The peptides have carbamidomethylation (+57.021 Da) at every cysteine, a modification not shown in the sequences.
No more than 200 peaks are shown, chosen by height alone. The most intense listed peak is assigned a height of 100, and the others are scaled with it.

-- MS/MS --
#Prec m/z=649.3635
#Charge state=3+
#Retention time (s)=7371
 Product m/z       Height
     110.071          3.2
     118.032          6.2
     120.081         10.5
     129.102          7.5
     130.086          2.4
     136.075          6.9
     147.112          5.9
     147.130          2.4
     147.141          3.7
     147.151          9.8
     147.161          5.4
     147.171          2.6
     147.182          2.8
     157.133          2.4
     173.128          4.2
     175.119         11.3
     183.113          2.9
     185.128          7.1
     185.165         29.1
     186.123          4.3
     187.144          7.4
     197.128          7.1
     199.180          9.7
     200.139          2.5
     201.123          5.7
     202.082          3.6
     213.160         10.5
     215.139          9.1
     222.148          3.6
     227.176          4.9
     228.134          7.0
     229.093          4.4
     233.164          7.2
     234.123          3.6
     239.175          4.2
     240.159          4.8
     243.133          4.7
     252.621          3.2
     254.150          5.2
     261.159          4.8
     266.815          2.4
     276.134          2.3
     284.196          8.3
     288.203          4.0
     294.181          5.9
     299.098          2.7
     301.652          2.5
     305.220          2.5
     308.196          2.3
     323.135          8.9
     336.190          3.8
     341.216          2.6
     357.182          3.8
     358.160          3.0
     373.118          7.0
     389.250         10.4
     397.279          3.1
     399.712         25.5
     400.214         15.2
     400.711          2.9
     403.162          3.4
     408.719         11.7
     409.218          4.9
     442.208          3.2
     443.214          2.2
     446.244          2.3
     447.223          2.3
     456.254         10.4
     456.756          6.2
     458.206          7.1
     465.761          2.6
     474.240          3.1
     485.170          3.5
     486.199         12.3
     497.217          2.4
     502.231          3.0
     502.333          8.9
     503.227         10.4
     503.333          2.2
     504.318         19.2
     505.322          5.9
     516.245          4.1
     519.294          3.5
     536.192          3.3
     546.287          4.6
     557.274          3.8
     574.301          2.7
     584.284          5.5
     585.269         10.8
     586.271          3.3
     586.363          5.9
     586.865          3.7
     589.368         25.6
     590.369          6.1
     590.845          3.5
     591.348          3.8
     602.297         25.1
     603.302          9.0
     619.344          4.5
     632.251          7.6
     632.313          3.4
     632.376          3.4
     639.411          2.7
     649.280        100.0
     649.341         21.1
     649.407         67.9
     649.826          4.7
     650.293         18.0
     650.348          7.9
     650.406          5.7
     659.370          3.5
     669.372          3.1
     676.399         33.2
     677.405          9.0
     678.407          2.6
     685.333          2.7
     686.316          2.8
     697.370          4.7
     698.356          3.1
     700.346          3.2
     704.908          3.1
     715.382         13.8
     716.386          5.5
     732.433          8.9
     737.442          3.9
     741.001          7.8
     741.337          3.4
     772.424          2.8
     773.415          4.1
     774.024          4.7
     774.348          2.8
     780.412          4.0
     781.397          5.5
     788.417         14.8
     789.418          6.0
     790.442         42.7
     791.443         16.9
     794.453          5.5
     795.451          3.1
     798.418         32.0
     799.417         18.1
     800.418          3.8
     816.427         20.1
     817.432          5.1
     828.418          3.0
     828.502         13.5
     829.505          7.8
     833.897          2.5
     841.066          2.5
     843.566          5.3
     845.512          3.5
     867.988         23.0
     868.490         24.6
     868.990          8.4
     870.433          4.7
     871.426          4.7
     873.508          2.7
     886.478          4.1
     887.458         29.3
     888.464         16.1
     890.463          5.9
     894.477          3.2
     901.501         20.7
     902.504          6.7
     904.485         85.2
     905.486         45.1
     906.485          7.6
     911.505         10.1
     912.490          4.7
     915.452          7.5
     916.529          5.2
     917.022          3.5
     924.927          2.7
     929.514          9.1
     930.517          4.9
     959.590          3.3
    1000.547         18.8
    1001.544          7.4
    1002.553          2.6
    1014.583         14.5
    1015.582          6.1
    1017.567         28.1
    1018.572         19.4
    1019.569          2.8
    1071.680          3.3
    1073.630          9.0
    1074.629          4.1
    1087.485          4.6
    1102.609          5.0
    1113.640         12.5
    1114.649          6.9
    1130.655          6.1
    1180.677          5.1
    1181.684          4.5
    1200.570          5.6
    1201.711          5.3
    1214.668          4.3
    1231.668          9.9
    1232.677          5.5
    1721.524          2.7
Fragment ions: y8 904.49, y8 isotope 905.49, y7 790.44, y6 676.40, b7-18 798.42, y8-17 887.46, internal-LV-28 185.17, y9 1017.57, y5 589.37, b5 602.30, b7 816.43, y9 isotope 1018.57, y9-17 1000.55, b7-18 isotope 799.42, y7 isotope 791.44, y8-17 isotope 888.46, b6 715.38, b4-17 486.20, y1 175.12, b5-17 585.27, internal-LV 213.16, y3 389.25, b4 503.23, b8-18 911.51, internal-LL-28 199.18, internal-IT 215.14, b8 929.51, b5 isotope 603.30, y6 isotope 677.41, y4 502.33, y8 2nd isotope 906.49, internal-IT-28 187.14, y9-17 isotope 1001.54, internal-IT-18 197.13, b3-17 373.12, internal-NL 228.13, y10 1130.66, y5 isotope 590.37, internal-SI 201.12, b6 isotope 716.39, b5-18 584.28, b7 isotope 817.43, internal-LL 227.18, b8 isotope 930.52, b6-18 697.37, b8-17 912.49, internal-NN 229.09, y11-17 1214.67, y3-18^2 186.12, internal-SI-28 173.13, y8-18 886.48, y7-17 773.42, y2 288.20, b7-18 2nd isotope 800.42, internal-NS 202.08, y6-17 659.37, b5-17 isotope 586.27, internal-M(+15.99)NLV 474.24, b6-17 698.36, internal-SI-18 183.11, y7-18 772.42, y9 2nd isotope 1019.57, a5 574.30, y9-17 2nd isotope 1002.55, internal-LLN 341.22, y6 2nd isotope 678.41, internal-NL-28 200.14, y4 isotope 503.33
Sequence: QM(+15.99)NLVITLLNNSSITLR - high, 99%
Elemental formula: C83H148N24O27S
Calculated mass: 1945.0666 Da
Precursor error: +1.0 ppm
Matched intensity: 46%
Cleavages seen: 13 of 16
From protein: Condensin complex subunit 1 (YCS4, Q06156)
Protein positions: 312-328
Measured neutral mass: 1945.069 Da

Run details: Species of origin: Saccharomyces cerevisiae. Conditions of this sample: material: recombinant full-length Sgo1 with condensin holo-complex; treatment: BS3 crosslinking; extract: gel band, GluC then trypsin digest. Enzyme used for proteolysis: trypsin. Instrument for these spectra: Orbitrap Fusion Lumos.